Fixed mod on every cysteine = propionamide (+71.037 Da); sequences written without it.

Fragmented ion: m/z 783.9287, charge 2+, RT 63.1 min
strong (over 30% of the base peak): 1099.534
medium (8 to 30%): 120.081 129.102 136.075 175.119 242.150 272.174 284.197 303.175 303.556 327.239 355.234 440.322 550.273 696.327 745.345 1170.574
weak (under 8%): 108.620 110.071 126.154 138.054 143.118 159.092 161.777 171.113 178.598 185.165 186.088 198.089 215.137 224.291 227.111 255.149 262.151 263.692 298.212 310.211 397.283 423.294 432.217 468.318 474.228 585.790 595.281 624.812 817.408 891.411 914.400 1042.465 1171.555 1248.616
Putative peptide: GLLLAPGSLPQEESR - firm
Elemental formula: C68H115N19O23; Backbone bonds with an ion: 7 of 14; Protein match: Transmembrane and coiled-coil domains 4 (TMCO4, A0A3Q1MT57); Measured neutral mass: 1565.843 Da; Residues the ladder does not order: G1-L2, P6-L9, P10-E13
Explained peaks: a2 = 143.118; b2 = 171.113; y1 = 175.119; y2 = 262.151; b3 = 284.197; LLA internal = 298.212; b4 = 397.283; a5 = 440.322; b5 = 468.318; y10++ = 550.273; y11++ = 585.790; y6 = 745.345; y10 = 1099.534; y11 = 1170.574

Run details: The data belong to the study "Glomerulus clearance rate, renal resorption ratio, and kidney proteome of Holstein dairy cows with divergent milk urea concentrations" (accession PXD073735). In terms of species, the sample is from Bos taurus. Experimental condition: strain: German Holstein; material: kidney cortex and medulla; medium: total mixed ration, 15% crude protein. Cleavage enzyme: trypsin. Analysis was carried out on Q Exactive HF.